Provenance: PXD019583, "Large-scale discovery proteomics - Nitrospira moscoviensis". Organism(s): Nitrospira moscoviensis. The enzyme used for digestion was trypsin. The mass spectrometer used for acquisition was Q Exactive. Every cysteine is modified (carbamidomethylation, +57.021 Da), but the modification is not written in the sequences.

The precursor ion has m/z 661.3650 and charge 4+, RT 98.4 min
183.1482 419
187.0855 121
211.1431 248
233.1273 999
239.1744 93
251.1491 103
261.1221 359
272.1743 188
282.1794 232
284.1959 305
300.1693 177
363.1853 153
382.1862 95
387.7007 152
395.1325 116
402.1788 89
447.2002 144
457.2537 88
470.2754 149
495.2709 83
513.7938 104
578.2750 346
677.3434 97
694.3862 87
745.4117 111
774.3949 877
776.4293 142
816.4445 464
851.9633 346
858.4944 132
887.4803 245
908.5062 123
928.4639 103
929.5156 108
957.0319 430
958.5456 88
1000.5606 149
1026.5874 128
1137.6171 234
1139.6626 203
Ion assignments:
363.1853  y3
578.2750  y5
677.3434  y6
774.3949  y7
387.7007  y7++
887.4803  y8
1000.5606  y9
1137.6171  y10
694.3862  y12++
816.4445  y14++
851.9633  y15++
908.5062  y16++
957.0319  y17++
284.1959  b3
470.2754  b4
183.1482  internal PI-CO
211.1431  internal PI
233.1273  internal PY-CO
251.1491  internal HL
261.1221  internal PY
272.1743  internal IW-CO
282.1794  internal PIA
300.1693  internal IW
382.1862  internal PFH
447.2002  internal WPY
495.2709  internal PFHL
745.4117  internal PFHLHL
Likeliest peptide: GIIWPYPIAPFHLHLLPVSQSEK (confidence 99%)
Formula: C129H192N30O30
Mass error: -4.2 ppm
Matched intensity: 83%
Organism: Nitrospira moscoviensis
Order not fixed by the main ion series: G1-I3, P5-Y6, P10-F11, H12-L13, S19-Q20, S21-K23